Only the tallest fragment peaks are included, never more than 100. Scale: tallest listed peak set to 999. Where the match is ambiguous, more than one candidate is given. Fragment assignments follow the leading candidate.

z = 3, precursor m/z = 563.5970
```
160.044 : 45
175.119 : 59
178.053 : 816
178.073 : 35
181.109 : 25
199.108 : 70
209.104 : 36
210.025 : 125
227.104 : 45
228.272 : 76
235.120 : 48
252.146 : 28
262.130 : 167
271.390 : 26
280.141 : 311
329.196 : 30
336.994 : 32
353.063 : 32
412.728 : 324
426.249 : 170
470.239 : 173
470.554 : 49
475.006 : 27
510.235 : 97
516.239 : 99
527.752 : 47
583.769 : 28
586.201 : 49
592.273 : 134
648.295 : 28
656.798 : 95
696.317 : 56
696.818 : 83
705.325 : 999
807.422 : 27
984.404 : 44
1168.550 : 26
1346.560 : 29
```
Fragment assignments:
175.119 y1
181.109 internal AH-CO
199.108 internal PE-CO
209.104 internal AH
227.104 internal PE
235.120 internal HP
252.146 a3
262.130 b3-H2O
280.141 b3
329.196 y3
412.728 y8 2+
426.249 y4
470.239 y9 2+
470.554 y13 3+
516.239 y14 3+
527.752 y10 2+
583.769 y11-NH3 2+
586.201 internal PEEDD
592.273 y11 2+
648.295 y12-NH3 2+
656.798 y12 2+
696.317 y13-H2O 2+
696.818 y13-NH3 2+
705.325 y13 2+
807.422 y8-NH3
Best hit: AAHPEEDDGGQRPPGR [confident]
Modifications: none | Molecular formula: C68H105N25O26 | Theoretical neutral mass: 1687.7663 Da | Precursor error: +1.7 ppm | Intensity explained: 69% | Cleavages seen: 10 of 15 | Observed mass: 1687.769 Da | Cleavage: one end was not made by the enzyme | Residues whose order the peaks leave open: G9-R12, P14-G15

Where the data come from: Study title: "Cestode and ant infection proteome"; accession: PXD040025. The sample was obtained from Temnothorax nylanderi. Protease used: trypsin. These are HCD spectra acquired on Q Exactive HF.